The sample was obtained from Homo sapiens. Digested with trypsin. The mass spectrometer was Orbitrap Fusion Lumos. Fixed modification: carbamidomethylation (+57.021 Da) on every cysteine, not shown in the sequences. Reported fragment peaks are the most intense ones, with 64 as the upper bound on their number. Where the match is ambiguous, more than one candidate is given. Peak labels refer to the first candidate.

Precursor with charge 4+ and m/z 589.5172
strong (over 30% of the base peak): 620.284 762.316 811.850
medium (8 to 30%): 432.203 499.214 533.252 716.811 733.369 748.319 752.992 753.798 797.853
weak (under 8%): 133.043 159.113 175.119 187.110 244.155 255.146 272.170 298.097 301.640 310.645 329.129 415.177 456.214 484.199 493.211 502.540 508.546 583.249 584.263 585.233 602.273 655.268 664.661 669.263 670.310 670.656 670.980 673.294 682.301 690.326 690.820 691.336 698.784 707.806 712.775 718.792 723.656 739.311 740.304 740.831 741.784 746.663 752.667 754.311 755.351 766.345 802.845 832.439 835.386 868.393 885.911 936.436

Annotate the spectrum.
ion	m/z
y1	175.12
y2	272.17
y3	432.20
y4	533.25
y5	620.28
y5^2	310.65
y6	733.37
y7	832.44
y13^2	835.39
y14^2	885.91
y15^2	936.44
y16^3	670.31
y17^3	723.66
y18^3	752.67
b2	187.11
b4	484.20
b9^2	583.25
b11^2	682.30
b12^2	762.32
b12^3	508.55
b13^2	811.85
b14^2	868.39
y2-NH3	255.15
y3-NH3	415.18
y5-H2O	602.27
y5-H2O^2	301.64
b3-H2O	329.13
b11-H2O^2	673.29
b12-NH3^2	753.80
b13-H2O^2	802.85
a2	159.11
int(CH)	298.10
imm C(cam)	133.04

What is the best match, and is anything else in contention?
VSCHTTCYRPTCVISTCPR 99%